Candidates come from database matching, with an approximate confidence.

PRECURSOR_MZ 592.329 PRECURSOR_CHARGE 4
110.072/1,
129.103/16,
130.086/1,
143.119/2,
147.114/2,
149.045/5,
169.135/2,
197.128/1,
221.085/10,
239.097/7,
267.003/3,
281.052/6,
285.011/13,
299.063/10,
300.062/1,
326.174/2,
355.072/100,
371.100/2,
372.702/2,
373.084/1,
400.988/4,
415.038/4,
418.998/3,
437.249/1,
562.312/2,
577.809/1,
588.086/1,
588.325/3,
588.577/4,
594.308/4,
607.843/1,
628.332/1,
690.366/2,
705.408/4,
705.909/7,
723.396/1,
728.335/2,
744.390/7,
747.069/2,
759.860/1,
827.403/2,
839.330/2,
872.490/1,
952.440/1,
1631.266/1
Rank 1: KAVEEANSKPVEVIKPNGLSEK
ID confidence: 60%
Competing matches: other (40%)
Observed mass: 2365.287 Da
Explained peaks:
* 147.114 = y1+
* 744.390 = y7+
* 372.702 = y7++
* 872.490 = y8+
* 705.408 = y13++
* 628.332 = b6+
* 129.103 = y1-H2O+
* 130.086 = y1-NH3+

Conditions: This one is from Saccharomyces cerevisiae. Percoll-gradient purified mitochondria from YPGlyA-grown cells, guanidine lysis, acetone precipitation, tryptic digestion; Evosep One with Orbitrap Exploris 480, DDA positive mode; searches include phosphoadenosine (HKSTY) and phosphorylation variable modifications. Recorded for this sample: material: mitochondria; method: Orbitrap Exploris 480, DDA positive mode. enzyme=trypsin.